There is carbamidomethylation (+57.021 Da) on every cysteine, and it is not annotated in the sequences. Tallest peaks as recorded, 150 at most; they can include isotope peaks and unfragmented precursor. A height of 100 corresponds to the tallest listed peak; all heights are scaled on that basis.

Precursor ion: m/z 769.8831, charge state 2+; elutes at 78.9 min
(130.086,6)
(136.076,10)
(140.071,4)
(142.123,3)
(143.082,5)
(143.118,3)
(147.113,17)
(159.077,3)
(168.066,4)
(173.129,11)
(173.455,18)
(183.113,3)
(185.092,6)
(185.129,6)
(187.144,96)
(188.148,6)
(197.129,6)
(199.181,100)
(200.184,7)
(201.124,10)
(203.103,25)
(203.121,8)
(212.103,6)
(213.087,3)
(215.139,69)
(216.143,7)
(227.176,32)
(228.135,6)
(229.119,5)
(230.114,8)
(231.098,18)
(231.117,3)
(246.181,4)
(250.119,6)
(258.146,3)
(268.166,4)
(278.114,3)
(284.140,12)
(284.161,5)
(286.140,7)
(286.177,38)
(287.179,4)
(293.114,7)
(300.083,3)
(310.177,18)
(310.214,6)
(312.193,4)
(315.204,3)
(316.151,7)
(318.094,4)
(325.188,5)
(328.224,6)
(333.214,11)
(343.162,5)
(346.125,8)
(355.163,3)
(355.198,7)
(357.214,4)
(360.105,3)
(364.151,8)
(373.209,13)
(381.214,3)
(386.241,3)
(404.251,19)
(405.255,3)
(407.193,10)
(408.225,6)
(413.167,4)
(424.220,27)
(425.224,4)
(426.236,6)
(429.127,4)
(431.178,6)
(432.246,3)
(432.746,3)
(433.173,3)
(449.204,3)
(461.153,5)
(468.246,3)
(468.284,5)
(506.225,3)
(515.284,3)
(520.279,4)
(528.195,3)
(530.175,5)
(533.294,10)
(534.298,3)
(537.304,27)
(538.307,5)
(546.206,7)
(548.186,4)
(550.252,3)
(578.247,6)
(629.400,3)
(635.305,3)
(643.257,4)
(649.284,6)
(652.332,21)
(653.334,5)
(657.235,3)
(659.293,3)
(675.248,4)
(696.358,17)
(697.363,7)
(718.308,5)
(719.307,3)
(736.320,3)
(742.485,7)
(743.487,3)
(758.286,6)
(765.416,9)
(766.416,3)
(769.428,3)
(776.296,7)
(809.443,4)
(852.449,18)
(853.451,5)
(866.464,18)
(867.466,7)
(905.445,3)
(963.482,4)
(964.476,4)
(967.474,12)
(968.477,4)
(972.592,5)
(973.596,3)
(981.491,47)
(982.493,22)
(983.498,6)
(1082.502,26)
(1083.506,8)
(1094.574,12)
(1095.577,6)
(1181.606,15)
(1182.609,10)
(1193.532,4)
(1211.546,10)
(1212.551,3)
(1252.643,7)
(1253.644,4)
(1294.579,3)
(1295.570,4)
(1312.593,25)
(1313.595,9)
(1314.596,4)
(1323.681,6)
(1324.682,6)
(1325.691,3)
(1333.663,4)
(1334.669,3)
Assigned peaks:
* 199.181 = a2
* 227.176 = b2
* 424.220 = y3
* 537.304 = y4
* 1082.502 = y9
* 1312.593 = y11
* 652.332 = y5
* 310.177 = y2
* 852.449 = y7
* 147.113 = y1
* 967.474 = y8
* 1211.546 = y10
* 407.193 = y3-NH3
* 136.076 = immonium Y
* 1313.595 = y11 iso1
* 765.416 = y6
* 346.125 = internal TED
* 1083.506 = y9 iso1
* 200.184 = a2 iso1
* 316.151 = internal DSL
* 130.086 = y1-NH3
* 310.214 = b3-H2O
* 431.178 = internal DDSL
* 328.224 = b3
* 461.153 = internal TEDD
* 538.307 = y4 iso1
* 653.334 = y5 iso1
* 853.451 = y7 iso1
* 343.162 = internal DLN
* 318.094 = internal DDS
* 425.224 = y3 iso1
* 520.279 = y4-NH3
* 968.477 = y8 iso1
* 1314.596 = y11 iso2
* 1295.570 = y11-NH3
* 1193.532 = y10-H2O
* 635.305 = y5-NH3
* 1294.579 = y11-H2O
* 1212.551 = y10 iso1
* 506.225 = internal DLNY
* 360.105 = internal EDD
* 300.083 = internal DDS-H2O
* 766.416 = y6 iso1
Match: LITEDDSLDLNYK (weak, 50%) / LITEDDSLDINYK (weak, 50%)
Neutral mass: 1537.752 Da
Likely interfering peptide: TLAASIDGIYEASVK/2 at m/z 769.41, with b2 215.139, y2 246.181, b3 286.177, y3 333.214, b4 357.214, y4 404.251, y5 533.294, y6 696.358, y7 809.443, y8 866.464, y9 981.491, y10 1094.574, y11 1181.606, y12 1252.643, y13 1323.681

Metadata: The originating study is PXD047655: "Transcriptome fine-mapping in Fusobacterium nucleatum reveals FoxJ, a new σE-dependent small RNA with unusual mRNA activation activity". The analysed material came from Fusobacterium nucleatum subsp. nucleatum ATCC 23726. The sample: strain: ATCC 23726; material: cells; genome: NZ_CP028109.1. The digesting enzyme was trypsin. Fragmentation: HCD; instrument: Orbitrap Fusion.